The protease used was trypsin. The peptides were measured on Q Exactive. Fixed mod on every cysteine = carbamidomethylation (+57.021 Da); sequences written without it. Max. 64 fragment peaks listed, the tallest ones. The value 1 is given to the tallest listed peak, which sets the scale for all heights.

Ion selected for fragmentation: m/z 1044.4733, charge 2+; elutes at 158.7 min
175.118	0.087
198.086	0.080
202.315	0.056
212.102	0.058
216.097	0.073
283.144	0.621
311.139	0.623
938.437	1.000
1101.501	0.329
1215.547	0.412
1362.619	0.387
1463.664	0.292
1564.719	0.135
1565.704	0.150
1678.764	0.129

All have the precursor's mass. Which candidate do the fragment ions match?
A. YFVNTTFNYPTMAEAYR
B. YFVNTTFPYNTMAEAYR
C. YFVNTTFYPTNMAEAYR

Candidate A, YFVNTTFNYPTMAEAYR.

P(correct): 90%
Fragment assignments: 938.437 (y8) | 311.139 (b2) | 283.144 (a2) | 1215.547 (y10) | 1362.619 (y11) | 1101.501 (y9) | 1463.664 (y12) | 1564.719 (y13) | 1678.764 (y14) | 175.118 (y1) | 198.086 (int. NT-H2O) | 216.097 (int. NT)